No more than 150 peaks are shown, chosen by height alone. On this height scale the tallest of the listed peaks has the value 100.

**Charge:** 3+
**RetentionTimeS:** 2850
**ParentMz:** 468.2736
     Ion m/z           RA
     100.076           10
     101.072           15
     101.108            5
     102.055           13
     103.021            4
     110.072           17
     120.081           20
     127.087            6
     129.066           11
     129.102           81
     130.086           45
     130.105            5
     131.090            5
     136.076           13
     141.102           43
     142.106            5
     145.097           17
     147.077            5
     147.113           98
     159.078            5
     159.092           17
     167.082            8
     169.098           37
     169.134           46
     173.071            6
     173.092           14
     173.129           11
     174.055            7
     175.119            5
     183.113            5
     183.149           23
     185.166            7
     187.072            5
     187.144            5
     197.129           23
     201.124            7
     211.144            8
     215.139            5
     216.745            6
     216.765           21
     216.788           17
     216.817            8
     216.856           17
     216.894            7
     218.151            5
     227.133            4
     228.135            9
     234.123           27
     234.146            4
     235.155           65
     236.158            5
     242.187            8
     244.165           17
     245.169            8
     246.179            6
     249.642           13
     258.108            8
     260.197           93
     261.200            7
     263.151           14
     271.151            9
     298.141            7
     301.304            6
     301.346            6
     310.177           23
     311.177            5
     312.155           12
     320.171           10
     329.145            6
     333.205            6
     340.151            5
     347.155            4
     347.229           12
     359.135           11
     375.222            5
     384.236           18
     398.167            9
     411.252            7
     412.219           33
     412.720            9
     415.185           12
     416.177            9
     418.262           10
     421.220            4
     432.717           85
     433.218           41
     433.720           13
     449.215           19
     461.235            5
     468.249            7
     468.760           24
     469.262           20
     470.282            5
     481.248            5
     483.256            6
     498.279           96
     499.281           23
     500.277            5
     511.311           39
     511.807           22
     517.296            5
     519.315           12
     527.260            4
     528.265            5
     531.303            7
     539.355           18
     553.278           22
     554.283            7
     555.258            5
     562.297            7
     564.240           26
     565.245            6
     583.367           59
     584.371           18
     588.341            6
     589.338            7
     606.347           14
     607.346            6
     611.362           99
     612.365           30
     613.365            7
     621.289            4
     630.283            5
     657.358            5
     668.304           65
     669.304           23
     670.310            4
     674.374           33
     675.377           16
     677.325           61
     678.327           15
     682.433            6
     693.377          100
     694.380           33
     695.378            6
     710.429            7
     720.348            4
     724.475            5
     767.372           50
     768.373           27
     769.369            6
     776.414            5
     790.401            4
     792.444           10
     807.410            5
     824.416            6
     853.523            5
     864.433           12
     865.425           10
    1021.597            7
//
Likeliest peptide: RNLNLVSSTASIK (almost certain)
Chemical formula: C59H107N19O20
Precursor mass error: +3.6 ppm
Share of listed intensity explained: 37%
Cleavages seen: 11 of 12
Protein: Rho GTPase-activating protein 35 (Arhgap35, Q91YM2)
Neutral mass: 1401.799 Da
Order taken from the database: R1-N2
Ion assignments:
y1+ +K: 147.113
y2+ +I: 260.197
y3+ +S: 347.229
y4+ +A: 418.262
y5+ +T: 519.315
y6+ +S: 606.347
y7+ +S: 693.377
y8+ +V: 792.444
b2+ +RN: 271.151
b3+ +L: 384.236
b4+ +N: 498.279
b4++: 249.642
b5+ +L: 611.362
b6+ +V: 710.429
y1-H2O+: 129.102
y1-NH3+: 130.086
y2-H2O+: 242.187
y4-NH3++: 201.124
y6-H2O+: 588.341
b4-NH3+: 481.248
a4+: 470.282
a5+: 583.367
a6+: 682.433
internal SSTA: 347.155
K immonium: 101.108
y1-H2O+ iso1: 130.105
y1-NH3+ iso1: 131.090
y2+ iso1: 261.200
b4+ iso1: 499.281
a5+ iso1: 584.371
y6+ iso1: 607.346
b5+ iso1: 612.365
b5+ iso2: 613.365
y7+ iso1: 694.380
y7+ iso2: 695.378

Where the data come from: Organism of origin: Mus musculus. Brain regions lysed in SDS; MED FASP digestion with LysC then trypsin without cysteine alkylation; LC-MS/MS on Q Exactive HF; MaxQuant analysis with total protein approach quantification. Digestion protease: trypsin. MS2 spectra: HCD, acquired on Q Exactive HF.